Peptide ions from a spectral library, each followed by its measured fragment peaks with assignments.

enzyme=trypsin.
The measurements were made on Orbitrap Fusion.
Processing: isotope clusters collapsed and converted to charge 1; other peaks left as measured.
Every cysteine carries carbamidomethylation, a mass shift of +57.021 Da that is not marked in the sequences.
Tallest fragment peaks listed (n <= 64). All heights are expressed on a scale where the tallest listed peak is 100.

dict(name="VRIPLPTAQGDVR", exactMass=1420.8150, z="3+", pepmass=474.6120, peaks=[
    (101.01,6),
    (102.06,8),
    (103.02,8),
    (104.02,7),
    (115.02,41),
    (120.08,16,"b2-NH3^2"),
    (129.10,8),
    (131.08,14),
    (134.99,8),
    (139.34,4),
    (143.02,12),
    (144.05,5),
    (147.11,8),
    (153.04,10),
    (159.08,9),
    (160.04,100),
    (161.03,8),
    (171.05,11),
    (175.12,21,"y1"),
    (176.02,20),
    (178.05,48),
    (179.04,46),
    (183.11,10),
    (187.11,4),
    (192.01,8),
    (193.00,11),
    (194.03,5),
    (201.12,36),
    (203.02,7),
    (210.03,20),
    (212.04,10),
    (215.14,4),
    (217.48,5),
    (220.07,20),
    (220.94,4),
    (220.96,7),
    (221.03,24),
    (229.12,14),
    (239.04,5),
    (239.15,4,"b2-NH3"),
    (252.04,10),
    (262.06,99),
    (263.04,30),
    (264.07,13),
    (274.19,44,"y2"),
    (294.03,10),
    (295.01,19),
    (344.15,8),
    (369.26,13,"b3"),
    (446.24,10,"y4"),
    (456.07,7),
    (472.28,6),
    (506.31,19),
    (551.40,19,"a5"),
    (574.29,8,"y5"),
    (579.40,46,"b5"),
    (605.38,16),
    (645.33,7,"y6"),
    (675.41,7),
    (720.40,59),
    (746.39,5,"y7"),
    (825.40,5),
    (843.44,5,"y8"),
    (849.45,15)
])
How sure: confident